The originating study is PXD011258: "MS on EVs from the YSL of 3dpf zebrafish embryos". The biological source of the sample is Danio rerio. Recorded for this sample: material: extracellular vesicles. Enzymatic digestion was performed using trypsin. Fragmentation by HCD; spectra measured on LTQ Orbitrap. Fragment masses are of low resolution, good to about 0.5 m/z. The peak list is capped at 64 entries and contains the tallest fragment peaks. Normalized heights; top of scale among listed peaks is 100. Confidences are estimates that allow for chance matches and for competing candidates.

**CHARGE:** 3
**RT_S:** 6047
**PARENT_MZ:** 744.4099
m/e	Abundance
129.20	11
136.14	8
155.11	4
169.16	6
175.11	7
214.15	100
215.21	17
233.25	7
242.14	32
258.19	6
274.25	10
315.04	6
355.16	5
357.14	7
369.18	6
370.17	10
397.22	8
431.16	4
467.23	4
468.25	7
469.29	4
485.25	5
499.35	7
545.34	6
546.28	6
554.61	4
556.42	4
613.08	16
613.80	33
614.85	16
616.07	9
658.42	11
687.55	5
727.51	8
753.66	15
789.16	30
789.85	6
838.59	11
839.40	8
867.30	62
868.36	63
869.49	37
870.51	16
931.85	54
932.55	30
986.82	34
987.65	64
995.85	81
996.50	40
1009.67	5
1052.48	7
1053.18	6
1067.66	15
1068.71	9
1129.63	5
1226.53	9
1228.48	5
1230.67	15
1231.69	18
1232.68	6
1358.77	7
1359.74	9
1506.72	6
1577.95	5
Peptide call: [+57.0215]-ALQEGVAFQYAKPLLAAEVR
How sure: more likely than not
Observed mass: 2230.208 Da
Marked peaks:
- 175.11: y1
- 274.25: y2
- 545.34: y5
- 658.42: y6
- 868.36: y8
- 996.50: y9
- 1067.66: y10
- 1230.67: y11
- 1358.77: y12
- 753.66: y13(2+)
- 789.16: y14(2+)
- 838.59: y15(2+)
- 867.30: y16(2+)
- 931.85: y17(2+)
- 995.85: y18(2+)
- 242.14: b2
- 370.17: b3
- 556.42: b5
- 214.15: a2
- 136.14: imm Y
- 869.49: y8 iso1
- 1068.71: y10 iso1